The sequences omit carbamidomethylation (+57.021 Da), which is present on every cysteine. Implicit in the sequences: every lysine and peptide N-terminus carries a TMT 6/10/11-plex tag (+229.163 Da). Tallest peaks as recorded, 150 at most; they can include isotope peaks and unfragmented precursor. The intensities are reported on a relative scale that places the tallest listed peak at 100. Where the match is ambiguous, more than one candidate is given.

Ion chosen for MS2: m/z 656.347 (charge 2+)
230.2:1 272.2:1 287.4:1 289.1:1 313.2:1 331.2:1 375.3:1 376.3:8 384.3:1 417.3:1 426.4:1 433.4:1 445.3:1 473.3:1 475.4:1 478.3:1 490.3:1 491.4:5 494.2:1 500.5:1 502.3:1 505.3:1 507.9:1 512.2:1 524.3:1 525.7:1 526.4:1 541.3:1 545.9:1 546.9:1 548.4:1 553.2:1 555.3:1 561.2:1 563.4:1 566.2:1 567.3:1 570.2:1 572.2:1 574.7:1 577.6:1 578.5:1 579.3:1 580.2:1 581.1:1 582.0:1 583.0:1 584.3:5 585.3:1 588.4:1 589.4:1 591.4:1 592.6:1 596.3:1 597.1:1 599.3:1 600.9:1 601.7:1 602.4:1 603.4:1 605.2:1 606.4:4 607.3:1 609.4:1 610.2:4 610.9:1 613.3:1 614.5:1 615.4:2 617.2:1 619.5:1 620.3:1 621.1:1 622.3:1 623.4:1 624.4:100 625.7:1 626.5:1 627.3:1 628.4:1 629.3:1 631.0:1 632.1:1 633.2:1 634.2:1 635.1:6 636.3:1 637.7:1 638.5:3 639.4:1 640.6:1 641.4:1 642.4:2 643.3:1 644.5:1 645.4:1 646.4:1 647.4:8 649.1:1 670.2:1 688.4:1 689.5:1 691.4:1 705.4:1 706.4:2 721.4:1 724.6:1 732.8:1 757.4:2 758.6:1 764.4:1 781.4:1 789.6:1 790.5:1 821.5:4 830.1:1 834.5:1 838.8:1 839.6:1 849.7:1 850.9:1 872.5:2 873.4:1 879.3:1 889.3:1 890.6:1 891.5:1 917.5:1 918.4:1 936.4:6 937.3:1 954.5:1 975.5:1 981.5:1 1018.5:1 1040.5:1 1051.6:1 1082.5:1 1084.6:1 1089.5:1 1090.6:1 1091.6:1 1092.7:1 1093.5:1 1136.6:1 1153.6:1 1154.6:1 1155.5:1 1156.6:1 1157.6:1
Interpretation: TM(ox)LDDDK (confidence 99%)
Monoisotopic mass: 1310.6794 Da
Explained intensity: 17%
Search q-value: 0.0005
From protein: Claspin (CLSPN, Q9HAW4)
Protein positions: 1105-1111
Precursor neutral mass: 1310.679 Da
Order not fixed by the main ion series: T1-D4
What each peak is:
ion	m/z
y1	376.3
y2	491.4
y3	606.4
y3 isotope	607.3
precursor-H2O(2+)	647.4
b4	706.4
b5	821.5
b6	936.4
b6 isotope	937.3

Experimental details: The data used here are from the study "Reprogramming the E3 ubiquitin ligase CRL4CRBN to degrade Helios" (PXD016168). This one is from Homo sapiens. Experimental condition: run type: fraction series; strain: Jurkat; material: cells; health: T-cell acute lymphoblastic leukemia cell line; time: 4 hours; tmt channels: vehicle (DMSO) x3, ALV1 1 µM, ALV2 1 µM; fraction: 24. Proteolysis: trypsin. The spectra come from Orbitrap Fusion Lumos, and fragmentation was by CID. MS2 resolution: low (0.5 m/z tolerance).